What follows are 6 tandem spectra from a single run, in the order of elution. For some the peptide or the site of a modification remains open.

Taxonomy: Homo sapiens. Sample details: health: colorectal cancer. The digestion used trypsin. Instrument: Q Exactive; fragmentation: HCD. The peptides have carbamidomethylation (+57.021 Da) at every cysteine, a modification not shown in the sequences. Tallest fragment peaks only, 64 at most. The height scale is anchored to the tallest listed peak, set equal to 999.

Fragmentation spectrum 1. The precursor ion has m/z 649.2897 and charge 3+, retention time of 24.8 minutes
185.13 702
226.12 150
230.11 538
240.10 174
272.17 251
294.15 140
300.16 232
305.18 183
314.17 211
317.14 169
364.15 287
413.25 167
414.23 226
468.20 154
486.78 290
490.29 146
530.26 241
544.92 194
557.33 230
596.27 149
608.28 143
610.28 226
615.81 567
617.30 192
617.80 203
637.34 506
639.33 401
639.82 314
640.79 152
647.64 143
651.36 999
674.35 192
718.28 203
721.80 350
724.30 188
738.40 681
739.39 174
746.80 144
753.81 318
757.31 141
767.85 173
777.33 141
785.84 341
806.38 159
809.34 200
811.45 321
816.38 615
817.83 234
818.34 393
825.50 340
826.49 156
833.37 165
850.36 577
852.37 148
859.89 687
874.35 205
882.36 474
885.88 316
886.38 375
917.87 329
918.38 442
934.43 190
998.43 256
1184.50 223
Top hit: not identified
Precursor neutral mass: 1944.847 Da

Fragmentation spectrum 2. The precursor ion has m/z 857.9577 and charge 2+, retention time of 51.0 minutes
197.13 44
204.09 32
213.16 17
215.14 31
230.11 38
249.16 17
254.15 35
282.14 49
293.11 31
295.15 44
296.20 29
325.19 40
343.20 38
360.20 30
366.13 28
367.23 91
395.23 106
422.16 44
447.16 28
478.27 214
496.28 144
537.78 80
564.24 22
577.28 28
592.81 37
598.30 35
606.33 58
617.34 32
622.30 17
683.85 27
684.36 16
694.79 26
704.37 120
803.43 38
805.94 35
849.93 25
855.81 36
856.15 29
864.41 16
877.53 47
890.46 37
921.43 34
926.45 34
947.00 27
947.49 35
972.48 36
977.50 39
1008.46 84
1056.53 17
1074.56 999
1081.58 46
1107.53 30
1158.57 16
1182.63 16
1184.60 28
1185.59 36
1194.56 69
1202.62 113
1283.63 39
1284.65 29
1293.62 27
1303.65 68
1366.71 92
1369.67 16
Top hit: unassigned
Precursor neutral mass: 1713.901 Da

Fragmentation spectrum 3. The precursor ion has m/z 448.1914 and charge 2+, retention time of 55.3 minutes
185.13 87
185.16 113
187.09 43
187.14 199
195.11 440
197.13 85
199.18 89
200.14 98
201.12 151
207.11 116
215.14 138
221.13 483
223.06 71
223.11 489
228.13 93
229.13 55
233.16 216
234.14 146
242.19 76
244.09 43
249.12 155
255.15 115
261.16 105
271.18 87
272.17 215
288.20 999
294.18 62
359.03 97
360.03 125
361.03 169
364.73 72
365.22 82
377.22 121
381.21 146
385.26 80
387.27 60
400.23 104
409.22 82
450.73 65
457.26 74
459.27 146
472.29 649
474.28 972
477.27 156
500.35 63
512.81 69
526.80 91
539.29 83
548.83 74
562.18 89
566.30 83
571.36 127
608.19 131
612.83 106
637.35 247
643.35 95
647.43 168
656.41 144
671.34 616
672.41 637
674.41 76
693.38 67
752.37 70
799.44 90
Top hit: unknown
Precursor neutral mass: 894.368 Da

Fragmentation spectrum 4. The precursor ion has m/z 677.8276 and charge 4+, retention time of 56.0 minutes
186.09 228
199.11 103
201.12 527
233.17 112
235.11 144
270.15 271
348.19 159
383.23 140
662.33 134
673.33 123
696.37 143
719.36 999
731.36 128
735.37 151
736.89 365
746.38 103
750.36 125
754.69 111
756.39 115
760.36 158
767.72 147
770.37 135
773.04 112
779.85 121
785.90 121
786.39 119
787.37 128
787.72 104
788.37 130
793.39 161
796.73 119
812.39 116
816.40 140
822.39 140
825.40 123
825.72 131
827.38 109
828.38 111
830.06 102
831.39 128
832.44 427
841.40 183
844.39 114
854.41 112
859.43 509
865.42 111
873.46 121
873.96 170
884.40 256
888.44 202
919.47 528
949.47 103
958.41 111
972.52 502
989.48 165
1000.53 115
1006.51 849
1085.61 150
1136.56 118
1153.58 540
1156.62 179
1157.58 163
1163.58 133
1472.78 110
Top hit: none found
Precursor neutral mass: 2707.281 Da
Some peaks fit a peptide that may have been co-isolated: SLFSSIGEVESAK (2+, m/z 677.35): 201.12 -> b2; 348.19 -> b3; 662.33 -> y6; 719.36 -> y7; 832.44 -> y8; 919.47 -> y9; 1006.51 -> y10; 1153.58 -> y11

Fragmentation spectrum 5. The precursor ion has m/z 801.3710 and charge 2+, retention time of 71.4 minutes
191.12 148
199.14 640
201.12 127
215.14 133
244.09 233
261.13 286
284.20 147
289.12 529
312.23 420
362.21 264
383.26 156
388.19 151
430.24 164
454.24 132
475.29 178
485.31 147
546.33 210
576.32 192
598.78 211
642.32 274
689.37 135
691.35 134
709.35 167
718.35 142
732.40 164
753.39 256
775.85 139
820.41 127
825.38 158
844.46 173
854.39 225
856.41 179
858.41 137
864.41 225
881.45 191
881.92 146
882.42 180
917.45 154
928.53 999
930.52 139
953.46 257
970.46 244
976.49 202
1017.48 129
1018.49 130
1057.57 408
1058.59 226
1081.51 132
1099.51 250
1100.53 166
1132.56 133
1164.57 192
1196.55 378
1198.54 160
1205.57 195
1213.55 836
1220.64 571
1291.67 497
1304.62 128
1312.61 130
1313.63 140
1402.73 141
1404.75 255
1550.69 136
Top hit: not identified
Precursor neutral mass: 1600.727 Da

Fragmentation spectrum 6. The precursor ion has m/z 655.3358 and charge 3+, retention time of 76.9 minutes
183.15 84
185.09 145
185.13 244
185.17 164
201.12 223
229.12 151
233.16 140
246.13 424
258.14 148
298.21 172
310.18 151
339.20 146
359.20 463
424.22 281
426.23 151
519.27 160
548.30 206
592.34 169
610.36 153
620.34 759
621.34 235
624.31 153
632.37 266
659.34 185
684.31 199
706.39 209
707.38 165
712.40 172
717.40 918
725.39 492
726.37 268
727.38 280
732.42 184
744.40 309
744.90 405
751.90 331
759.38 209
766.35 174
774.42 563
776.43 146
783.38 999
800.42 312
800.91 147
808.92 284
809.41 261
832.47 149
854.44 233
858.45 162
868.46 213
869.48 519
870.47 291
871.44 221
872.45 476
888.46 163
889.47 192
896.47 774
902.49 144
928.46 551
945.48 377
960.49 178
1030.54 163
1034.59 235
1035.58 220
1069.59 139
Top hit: unknown
Precursor neutral mass: 1962.986 Da